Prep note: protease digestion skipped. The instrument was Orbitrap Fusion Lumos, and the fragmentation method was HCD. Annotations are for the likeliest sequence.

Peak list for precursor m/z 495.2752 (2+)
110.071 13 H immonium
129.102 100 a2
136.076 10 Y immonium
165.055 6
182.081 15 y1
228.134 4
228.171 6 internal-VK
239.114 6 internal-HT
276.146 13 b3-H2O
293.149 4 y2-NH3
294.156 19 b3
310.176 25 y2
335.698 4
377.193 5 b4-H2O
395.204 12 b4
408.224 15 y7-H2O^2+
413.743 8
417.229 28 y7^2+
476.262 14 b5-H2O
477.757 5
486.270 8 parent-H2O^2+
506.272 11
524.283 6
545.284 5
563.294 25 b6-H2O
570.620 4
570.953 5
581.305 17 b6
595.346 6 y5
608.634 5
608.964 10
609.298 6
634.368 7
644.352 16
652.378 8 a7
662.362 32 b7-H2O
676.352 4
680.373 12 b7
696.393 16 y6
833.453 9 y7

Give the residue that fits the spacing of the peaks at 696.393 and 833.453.
For a gap of 137.060, the match is histidine (H), with residue mass 137.059.

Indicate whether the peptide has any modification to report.
No modification to report.

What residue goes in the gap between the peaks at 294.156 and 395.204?
The peaks are 101.048 apart, matching threonine (T) with residue mass 101.048.

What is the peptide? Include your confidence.
GVHTVSVKY, probability 0.99